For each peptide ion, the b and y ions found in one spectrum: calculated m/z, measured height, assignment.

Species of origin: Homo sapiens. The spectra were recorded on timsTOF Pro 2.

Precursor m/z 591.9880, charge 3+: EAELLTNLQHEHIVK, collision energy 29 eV
330.130 10 b3
359.265 11 y3
443.214 29 b4
496.324 4 y4
502.288 60 y8(2+)
556.298 25 b5
559.309 33 y9(2+)
609.833 97 y10(2+)
625.367 10 y5
666.375 100 y11(2+)
708.349 12 b12(2+)
722.917 73 y12(2+)
762.426 33 y6
771.388 8 b7
787.438 73 y13(2+)
814.426 31 b14(2+)
822.957 21 y14(2+)
884.472 20 b8
890.484 31 y7
1003.568 4 y8
1117.611 4 y9
1218.659 30 y10

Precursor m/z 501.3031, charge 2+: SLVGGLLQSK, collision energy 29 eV
234.145 17 y2
300.192 13 b3
362.203 11 y3
475.287 21 y4
527.319 10 b6
588.372 13 y5
645.393 15 y6
702.414 100 y7
801.483 75 y8

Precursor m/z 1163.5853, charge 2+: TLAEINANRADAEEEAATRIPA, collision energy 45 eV
528.303 80 b5
699.415 55 y7
1157.580 59 y11
1169.591 53 b11
1369.671 100 b13

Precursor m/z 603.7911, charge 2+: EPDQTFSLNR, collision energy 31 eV
289.162 37 y2
402.246 21 y3
470.188 18 b4
489.278 30 y4
571.236 15 b5
636.346 100 y5
737.394 32 y6
805.336 15 b7
865.453 11 y7
918.420 7 b8
980.480 15 y8
1077.532 12 y9

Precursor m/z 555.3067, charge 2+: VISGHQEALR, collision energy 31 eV
359.240 58 y3
488.283 65 y4
494.272 61 b5
616.341 55 y5
622.331 78 b6
753.400 68 y6
810.422 25 y7
897.454 100 y8
935.495 12 b9
1010.538 56 y9

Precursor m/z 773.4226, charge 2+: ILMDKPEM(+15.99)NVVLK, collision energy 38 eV
260.197 64 y2
359.265 75 y3
473.243 100 b4
601.338 51 b5
698.391 51 b6
719.412 26 y6
827.433 11 b7
848.455 32 y7
945.507 74 y8
974.469 30 b8
1073.602 28 y9
1088.511 49 b9
1187.580 63 b10
1188.629 61 y10
1286.648 59 b11
1319.670 59 y11
1399.732 11 b12

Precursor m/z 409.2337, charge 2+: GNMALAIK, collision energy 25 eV
260.197 40 y2
331.234 21 y3
374.149 20 b4
444.318 60 y4
515.355 100 y5
646.396 57 y6
671.354 10 b7

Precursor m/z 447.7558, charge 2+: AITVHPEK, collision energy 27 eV
276.155 6 y2
286.176 15 b3
373.208 25 y3
385.245 5 b4
510.267 31 y4
522.303 14 b5
609.336 7 y5
710.383 100 y6
748.399 4 b7
823.467 12 y7

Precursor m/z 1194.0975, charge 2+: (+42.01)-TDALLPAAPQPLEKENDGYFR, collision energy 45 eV
330.130 100 b3
443.214 64 b4
542.272 62 y4
556.298 44 b5
1367.659 15 y11